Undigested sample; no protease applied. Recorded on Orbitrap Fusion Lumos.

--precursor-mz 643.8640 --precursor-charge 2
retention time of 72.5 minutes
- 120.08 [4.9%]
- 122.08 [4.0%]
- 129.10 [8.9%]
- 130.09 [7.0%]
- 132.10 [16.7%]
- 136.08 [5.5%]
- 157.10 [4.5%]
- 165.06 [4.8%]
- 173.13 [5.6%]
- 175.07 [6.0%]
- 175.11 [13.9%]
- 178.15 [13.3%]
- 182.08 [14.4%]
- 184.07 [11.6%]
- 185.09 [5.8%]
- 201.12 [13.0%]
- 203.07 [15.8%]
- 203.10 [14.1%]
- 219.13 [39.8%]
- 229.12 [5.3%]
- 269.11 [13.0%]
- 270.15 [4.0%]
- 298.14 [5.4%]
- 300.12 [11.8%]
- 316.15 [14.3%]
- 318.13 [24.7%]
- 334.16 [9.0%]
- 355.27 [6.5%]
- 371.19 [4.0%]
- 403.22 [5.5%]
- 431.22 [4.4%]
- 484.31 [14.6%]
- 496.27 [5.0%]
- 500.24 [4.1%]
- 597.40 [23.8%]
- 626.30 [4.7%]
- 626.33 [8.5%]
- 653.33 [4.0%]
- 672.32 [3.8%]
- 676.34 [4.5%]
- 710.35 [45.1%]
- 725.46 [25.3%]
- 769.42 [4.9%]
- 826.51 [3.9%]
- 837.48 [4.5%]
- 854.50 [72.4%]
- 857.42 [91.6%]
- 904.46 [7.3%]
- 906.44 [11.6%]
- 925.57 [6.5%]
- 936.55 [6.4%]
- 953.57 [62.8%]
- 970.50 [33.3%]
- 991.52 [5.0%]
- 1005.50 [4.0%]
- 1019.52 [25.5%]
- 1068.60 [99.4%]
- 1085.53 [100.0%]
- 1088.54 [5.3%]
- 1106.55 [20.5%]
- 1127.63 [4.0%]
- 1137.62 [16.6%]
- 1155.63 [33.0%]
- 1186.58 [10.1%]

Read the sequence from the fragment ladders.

Charge 2+ and m/z 643.8640 put the neutral mass of the precursor at 1285.713 Da.

We read the y series from the C-terminus, starting from water plus a proton (19.018):
y1 132.10: +113.08 = L/I
y2 219.13: +87.03 = S
y3 334.16: +115.03 = D
Mass difference, last y ion to MH+: 952.56 = unidentified residues

Reading the b ions from the N-terminus, with a proton (1.007) as the start:
b? 355.27: +354.26 = unidentified residues
b? 484.31: +129.04 = E
b? 597.40: +113.09 = L/I
b? 725.46: +128.06 = Q
b? 854.50: +129.04 = E
b? 953.57: +99.07 = V
b? 1068.60: +115.03 = D
b? 1155.63: +87.03 = S
Interval from the last b ion to the full peptide (MH+ less H2O): 113.08 = L/I

Reading, N- to C-terminus: <gap 354.26>ELQEVDSL (unresolved stretches are given as masses). L = Leu or Ile.

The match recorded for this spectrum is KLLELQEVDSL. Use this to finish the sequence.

354.26: KLL, 354.263 by calculation
Peptide mass: 1285.713 Da (calculated).

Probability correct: 0.99
Annotated peaks: 132.10 (y1) | 175.07 (int(DS-CO)) | 201.12 (y2-H2O) | 203.07 (int(DS)) | 219.13 (y2) | 229.12 (int(EV)) | 316.15 (y3-H2O) | 334.16 (y3) | 355.27 (b3) | 371.19 (int(ELQ)) | 484.31 (b4) | 500.24 (int(ELQE)) | 597.40 (b5) | 672.32 (y6-H2O) | 725.46 (b6) | 826.51 (a7) | 837.48 (b7-NH3) | 854.50 (b7) | 925.57 (a8) | 936.55 (b8-NH3) | 953.57 (b8) | 1068.60 (b9) | 1127.63 (a10) | 1137.62 (b10-H2O) | 1155.63 (b10)
Likely co-fragmented peptide: TTDLFGRDLSY (2+), giving 182.08 (y1) | 203.10 (b2) | 269.11 (y2) | 318.13 (b3) | 431.22 (b4) | 653.33 (y5) | 710.35 (y6) | 857.42 (y7) | 906.44 (b8) | 970.50 (y8) | 1019.52 (b9) | 1085.53 (y9) | 1106.55 (b10) | 1186.58 (y10)